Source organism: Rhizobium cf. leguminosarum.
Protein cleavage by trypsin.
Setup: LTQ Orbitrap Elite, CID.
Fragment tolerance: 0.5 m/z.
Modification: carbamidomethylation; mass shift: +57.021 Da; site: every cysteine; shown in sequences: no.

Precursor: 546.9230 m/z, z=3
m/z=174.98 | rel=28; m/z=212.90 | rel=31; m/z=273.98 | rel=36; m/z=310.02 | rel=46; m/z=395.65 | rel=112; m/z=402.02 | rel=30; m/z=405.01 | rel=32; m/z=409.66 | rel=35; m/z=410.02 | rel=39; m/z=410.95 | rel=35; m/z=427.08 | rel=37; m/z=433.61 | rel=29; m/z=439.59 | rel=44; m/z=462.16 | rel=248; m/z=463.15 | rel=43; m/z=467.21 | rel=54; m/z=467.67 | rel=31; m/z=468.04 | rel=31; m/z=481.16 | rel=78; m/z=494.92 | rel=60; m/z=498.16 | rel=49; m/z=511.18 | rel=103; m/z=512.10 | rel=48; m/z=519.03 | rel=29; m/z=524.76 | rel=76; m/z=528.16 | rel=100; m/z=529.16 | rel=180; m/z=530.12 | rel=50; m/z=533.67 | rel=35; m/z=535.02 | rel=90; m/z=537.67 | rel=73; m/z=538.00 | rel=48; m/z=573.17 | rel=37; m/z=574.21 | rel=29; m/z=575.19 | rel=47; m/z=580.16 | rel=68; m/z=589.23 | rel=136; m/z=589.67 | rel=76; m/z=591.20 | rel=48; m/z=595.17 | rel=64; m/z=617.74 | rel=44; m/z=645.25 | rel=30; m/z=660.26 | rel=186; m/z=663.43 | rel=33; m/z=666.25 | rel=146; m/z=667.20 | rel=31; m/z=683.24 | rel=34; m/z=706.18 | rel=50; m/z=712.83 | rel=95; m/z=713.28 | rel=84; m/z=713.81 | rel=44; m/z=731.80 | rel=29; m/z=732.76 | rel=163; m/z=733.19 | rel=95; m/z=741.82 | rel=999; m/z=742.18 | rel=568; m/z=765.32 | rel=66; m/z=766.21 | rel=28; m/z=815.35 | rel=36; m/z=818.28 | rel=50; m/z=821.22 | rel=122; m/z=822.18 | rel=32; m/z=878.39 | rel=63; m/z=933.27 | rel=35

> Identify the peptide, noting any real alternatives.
{"GVYTHFLDDEGMVR": "confident"}

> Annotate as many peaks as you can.
y1: 174.98
y4: 462.16
y5: 591.20
y6: 706.18
y7: 821.22
y11++: 660.26
y12++: 741.82
y13+++: 528.16
b7: 818.28
b9++: 524.76
b10++: 589.23
b13++ or y12-H2O++: 732.76
y4 isotope: 463.15
y7 isotope: 822.18